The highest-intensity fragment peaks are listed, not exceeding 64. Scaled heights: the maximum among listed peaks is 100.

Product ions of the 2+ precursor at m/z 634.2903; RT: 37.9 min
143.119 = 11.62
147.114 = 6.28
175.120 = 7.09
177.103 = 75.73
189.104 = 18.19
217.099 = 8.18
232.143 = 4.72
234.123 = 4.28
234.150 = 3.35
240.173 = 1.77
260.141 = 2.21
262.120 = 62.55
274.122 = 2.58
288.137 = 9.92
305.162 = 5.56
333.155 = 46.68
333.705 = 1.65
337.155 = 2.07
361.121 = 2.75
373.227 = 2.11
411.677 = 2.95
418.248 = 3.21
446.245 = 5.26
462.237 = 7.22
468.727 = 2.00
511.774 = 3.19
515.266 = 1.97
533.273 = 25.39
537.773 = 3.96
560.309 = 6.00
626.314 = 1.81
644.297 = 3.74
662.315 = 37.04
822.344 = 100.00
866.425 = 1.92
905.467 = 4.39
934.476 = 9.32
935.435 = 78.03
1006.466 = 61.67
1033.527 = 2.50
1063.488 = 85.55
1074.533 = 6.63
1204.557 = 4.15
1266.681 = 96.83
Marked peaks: 175.12 = y1+, 177.10 = a1+, 232.14 = y2+, 234.12 = a2+, 262.12 = b2+, 274.12 = int. LC[Carbamidomethyl], 305.16 = a3+, 333.16 = b3+, 361.12 = int. C[Carbamidomethyl]EA, 411.68 = y7++, 418.25 = a4+, 446.25 = b4+, 462.24 = y4+, 515.27 = y5-H2O+, 533.27 = y5+, 644.30 = y6-H2O+, 662.32 = y6+, 822.34 = y7+, 935.44 = y8+, 1006.47 = y9+, 1063.49 = y10+
Leading candidate: [Carbamidomethyl]-FGALC[Carbamidomethyl]EAETGR
Conf.: 85%
Formula: C52H82N16O19S
Organism: Homo sapiens
Residues the ladder does not order: E8-T9

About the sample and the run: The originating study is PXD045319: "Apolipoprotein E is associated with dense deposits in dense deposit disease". The origin of the sample is Homo sapiens. Enzymatic digestion was performed using trypsin.